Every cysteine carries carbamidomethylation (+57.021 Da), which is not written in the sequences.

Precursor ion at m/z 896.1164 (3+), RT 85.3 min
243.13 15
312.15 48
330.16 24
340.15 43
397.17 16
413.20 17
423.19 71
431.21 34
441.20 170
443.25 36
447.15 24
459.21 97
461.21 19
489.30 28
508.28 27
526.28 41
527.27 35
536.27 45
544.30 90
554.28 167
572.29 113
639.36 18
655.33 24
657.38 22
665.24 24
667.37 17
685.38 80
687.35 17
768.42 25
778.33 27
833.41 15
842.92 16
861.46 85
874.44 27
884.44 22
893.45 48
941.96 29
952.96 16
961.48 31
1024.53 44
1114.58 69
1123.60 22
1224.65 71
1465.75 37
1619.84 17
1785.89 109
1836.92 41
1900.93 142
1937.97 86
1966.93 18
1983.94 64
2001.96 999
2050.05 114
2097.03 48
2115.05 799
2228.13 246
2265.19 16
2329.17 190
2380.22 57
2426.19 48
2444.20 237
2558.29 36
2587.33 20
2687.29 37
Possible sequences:
#1 ELDTLITDTM(ox)AELTVYKEDIQTK | 99%
Modifications: oxidation on M10 | Monoisotopic mass: 2685.3306 Da | Share of listed intensity explained: 84% | Cleavages seen: 13 of 22 | Measured neutral mass: 2685.327 Da
Annotated peaks: {"243.13": "b2", "330.16": "a3", "340.15": "b3-H2O", "431.21": "a4", "441.20": "b4-H2O", "443.25": "LDTL internal", "459.21": "b4", "489.30": "y4", "544.30": "a5", "554.28": "b5-H2O", "572.29": "b5", "657.38": "a6", "667.37": "b6-H2O", "685.38": "b6", "768.42": "b7-H2O", "842.92": "y14^2+", "861.46": "y7", "884.44": "y15-H2O^2+", "893.45": "y15^2+", "941.96": "y16-H2O^2+", "1024.53": "y8", "1114.58": "y19^2+", "1123.60": "y9", "1224.65": "y10", "1785.89": "y15", "1836.92": "y16-CH4SO", "1900.93": "y16", "1937.97": "y17-CH4SO", "1983.94": "y17-H2O", "2001.96": "y17", "2097.03": "y18-H2O", "2115.05": "y18", "2228.13": "y19", "2265.19": "y20-CH4SO", "2329.17": "y20", "2380.22": "y21-CH4SO", "2426.19": "y21-H2O", "2444.20": "y21"}

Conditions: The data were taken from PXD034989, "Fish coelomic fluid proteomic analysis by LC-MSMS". The protease here was trypsin. For these measurements the instrument was timsTOF Pro.